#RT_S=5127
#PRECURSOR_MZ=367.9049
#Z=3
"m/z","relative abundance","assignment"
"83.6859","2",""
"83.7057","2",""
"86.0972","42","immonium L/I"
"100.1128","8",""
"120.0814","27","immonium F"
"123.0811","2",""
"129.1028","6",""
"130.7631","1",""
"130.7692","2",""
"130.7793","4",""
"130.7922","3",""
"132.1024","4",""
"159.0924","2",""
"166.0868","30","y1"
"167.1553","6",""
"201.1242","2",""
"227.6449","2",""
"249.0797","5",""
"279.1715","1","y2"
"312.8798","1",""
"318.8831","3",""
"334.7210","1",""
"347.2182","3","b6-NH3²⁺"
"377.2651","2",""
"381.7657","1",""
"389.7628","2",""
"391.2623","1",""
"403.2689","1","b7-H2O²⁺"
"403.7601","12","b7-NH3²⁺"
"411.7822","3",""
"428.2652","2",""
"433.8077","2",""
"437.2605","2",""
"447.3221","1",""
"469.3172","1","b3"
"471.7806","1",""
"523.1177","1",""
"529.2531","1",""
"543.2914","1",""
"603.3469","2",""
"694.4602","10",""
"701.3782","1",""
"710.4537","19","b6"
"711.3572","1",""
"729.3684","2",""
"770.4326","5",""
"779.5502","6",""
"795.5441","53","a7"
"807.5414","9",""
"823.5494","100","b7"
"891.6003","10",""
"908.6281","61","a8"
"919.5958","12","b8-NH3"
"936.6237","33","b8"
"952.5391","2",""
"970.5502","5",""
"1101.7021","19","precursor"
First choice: RRRGIALIF [55%]; else RIRGARLIF [40%]
Likely co-fragmented peptide: KLWADRISL, charge 3, m/z 367.89; its peaks: y1 132.1024, b3 428.2652, y5 603.3469, b6 770.4326, b8 970.5502

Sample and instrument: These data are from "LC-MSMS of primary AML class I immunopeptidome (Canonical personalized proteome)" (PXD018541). Organism of origin: Homo sapiens. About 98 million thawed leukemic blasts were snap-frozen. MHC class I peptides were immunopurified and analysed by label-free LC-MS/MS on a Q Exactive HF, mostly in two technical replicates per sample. Experimental condition: material: xenograft tumor from NSG mouse; clinical group: acute myeloid leukemia; extract: MHC class I peptides. No enzymatic digestion preceded the measurement of these peptides. MS instrument: Q Exactive HF.